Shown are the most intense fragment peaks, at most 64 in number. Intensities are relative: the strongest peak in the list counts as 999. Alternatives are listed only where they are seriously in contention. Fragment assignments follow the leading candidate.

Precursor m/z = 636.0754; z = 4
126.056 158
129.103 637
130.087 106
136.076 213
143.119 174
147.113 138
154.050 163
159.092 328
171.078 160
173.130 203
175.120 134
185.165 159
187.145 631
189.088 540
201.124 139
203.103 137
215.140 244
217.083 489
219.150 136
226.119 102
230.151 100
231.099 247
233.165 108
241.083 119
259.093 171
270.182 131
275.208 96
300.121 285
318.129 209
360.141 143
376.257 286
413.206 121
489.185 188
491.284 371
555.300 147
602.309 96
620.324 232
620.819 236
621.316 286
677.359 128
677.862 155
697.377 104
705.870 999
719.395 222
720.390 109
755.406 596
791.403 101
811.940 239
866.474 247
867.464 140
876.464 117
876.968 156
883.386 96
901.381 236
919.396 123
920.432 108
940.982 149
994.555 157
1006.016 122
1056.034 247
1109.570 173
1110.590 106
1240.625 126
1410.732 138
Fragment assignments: 147.113: y1 | 275.208: y2 | 376.257: y3 | 491.284: y4 | 620.324: y5 | 719.395: y6 | 866.474: y7 | 994.555: y8 | 1109.570: y9 | 555.300: y9(2+) | 1240.625: y10 | 620.819: y10(2+) | 677.359: y11(2+) | 1410.732: y12 | 705.870: y12(2+) | 755.406: y13(2+) | 811.940: y14(2+) | 876.464: y15(2+) | 940.982: y16(2+) | 1056.034: y18(2+) | 217.083: b2 | 318.129: b3 | 919.396: b8 | 129.103: y1-H2O | 130.087: y1-NH3 | 602.309: y5-H2O | 867.464: y15-H2O(2+) | 300.121: b3-H2O | 413.206: b4-H2O | 901.381: b8-H2O | 189.088: a2 | 187.145: TI-CO internal | 203.103: ET-CO internal | 215.140: TI internal | 230.151: TK internal | 231.099: ET internal | 241.083: EE-H2O internal | 259.093: EE internal | 270.182: LVG internal | 360.141: TEE internal | 489.185: TEEE internal | 621.316: y10(2+) iso1 | 677.862: y11(2+) iso1 | 876.968: y15(2+) iso1
Best hit: SETITEEELVGLMN[Deamidated]KFVEDTKK
Assignment confidence: 0.99
Mods: deamidation on N14 | Precursor error: +6.2 ppm | Matched intensity: 79% | Cleavages seen: 19 of 21 | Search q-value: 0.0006 | Precursor neutral mass: 2540.272 Da

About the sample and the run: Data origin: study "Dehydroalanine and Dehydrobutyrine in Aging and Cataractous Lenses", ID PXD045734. Taxon: Homo sapiens. Sample details: material: lens fiber cells; extract: urea-insoluble fraction; lens region: inner nucleus. The digestion used trypsin. Spectra were recorded on Q Exactive using HCD fragmentation.